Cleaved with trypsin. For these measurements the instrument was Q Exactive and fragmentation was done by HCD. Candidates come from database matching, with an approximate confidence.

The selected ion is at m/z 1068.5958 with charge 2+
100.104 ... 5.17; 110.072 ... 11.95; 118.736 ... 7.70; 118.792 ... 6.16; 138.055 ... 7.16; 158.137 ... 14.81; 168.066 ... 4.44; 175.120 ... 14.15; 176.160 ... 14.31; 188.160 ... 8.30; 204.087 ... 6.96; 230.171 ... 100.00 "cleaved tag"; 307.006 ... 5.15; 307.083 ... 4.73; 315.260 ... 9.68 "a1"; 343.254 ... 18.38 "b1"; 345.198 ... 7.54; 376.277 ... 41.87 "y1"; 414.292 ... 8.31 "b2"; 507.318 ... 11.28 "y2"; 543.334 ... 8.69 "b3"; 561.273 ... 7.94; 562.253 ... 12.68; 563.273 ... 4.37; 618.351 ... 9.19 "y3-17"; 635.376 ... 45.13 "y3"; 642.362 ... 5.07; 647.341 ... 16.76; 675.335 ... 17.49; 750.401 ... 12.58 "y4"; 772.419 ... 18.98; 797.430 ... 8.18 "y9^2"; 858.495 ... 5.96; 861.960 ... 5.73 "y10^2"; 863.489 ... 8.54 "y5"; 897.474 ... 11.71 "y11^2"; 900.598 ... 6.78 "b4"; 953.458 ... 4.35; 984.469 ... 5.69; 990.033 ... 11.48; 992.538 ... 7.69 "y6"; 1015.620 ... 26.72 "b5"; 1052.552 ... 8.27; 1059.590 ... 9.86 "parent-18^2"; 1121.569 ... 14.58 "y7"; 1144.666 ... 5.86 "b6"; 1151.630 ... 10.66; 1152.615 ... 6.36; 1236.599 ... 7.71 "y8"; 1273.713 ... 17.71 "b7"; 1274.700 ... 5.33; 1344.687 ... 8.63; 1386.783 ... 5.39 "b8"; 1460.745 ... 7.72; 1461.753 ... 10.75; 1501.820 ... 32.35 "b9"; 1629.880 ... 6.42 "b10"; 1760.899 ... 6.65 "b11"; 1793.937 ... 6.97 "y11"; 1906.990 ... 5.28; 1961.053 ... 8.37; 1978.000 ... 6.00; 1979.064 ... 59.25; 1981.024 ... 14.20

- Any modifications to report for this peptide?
  Yes. Modification entry: a TMT 6/10/11-plex tag on the N-terminus, a TMT 6/10/11-plex tag on K4 and a TMT 6/10/11-plex tag on K12.

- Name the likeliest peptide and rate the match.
  [TMT6plex]-IAEK[TMT6plex]DEEIDQMK[TMT6plex]
P(correct): 99%

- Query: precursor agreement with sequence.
  Calculated m/z: 1068.5949; error: +0.8 ppm.